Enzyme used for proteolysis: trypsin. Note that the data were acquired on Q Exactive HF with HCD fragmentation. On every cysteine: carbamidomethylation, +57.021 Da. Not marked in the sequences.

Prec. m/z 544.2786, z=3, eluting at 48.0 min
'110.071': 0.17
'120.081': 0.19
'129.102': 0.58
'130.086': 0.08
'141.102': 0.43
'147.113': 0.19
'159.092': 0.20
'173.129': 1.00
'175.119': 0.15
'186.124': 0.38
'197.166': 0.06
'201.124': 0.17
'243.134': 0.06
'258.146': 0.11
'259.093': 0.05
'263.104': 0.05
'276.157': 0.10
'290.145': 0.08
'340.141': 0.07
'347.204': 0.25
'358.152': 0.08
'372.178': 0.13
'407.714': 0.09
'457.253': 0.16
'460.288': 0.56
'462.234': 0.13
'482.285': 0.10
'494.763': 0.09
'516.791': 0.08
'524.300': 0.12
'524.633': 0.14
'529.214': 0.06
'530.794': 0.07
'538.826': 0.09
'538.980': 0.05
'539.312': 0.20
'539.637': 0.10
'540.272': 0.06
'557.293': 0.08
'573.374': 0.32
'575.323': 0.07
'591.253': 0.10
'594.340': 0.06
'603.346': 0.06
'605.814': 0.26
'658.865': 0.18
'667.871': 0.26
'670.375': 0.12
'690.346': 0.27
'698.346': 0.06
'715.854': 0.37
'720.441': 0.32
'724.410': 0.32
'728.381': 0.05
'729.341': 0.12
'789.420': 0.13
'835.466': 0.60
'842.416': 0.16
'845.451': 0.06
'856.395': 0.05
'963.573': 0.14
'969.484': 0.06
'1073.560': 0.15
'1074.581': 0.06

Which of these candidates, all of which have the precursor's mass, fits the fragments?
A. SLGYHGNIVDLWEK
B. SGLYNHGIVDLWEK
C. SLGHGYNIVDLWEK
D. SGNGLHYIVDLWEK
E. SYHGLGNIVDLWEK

SLGYHGNIVDLWEK, option A. b and y ions matched: 13 for A, 10 for B, 11 for C, 8 for D and 9 for E.

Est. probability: 99%
Fragment annotation:
mz,ion
110.071,imm H
129.102,y1-H2O
130.086,y1-NH3
147.113,y1
159.092,imm W
173.129,a2
201.124,b2
258.146,b3
276.157,y2
358.152,internal GYH
462.234,y3
575.323,y4
605.814,y10(2+)
690.346,y5
715.854,y12(2+)
729.341,b7
789.420,y6
842.416,b8
1073.560,y9